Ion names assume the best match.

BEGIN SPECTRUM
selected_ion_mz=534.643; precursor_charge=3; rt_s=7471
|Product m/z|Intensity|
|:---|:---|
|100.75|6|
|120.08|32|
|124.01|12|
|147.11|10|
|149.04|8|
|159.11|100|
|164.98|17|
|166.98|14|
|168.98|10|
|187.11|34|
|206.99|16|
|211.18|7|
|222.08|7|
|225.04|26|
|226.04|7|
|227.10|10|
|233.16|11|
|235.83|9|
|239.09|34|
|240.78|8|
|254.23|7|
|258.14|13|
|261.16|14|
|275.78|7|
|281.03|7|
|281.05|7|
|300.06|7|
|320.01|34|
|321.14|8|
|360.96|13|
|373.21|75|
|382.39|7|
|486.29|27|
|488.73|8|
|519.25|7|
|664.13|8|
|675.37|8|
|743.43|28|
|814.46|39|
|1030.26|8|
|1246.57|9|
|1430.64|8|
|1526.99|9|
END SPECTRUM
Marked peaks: 147.11 is y1, 373.21 is y3, 486.29 is y4, 743.43 is y7, 814.46 is y8, 187.11 is b2, 675.37 is b6, 258.14 is y2-H2O, 159.11 is a2, 227.10 is PE internal, 233.16 is FL-CO internal, 261.16 is FL internal, 120.08 is imm(F)
Candidates, best first:
1. SVFLEVIASGLLPEK	high
Molecular formula: C75H124N16O22; Share of listed intensity explained: 54%; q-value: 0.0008

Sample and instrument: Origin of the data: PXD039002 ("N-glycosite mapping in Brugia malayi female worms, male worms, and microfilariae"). Sampled organism(s): Brugia malayi. Protein digestion was performed with trypsin. Fragmentation by HCD; spectra measured on Q Exactive.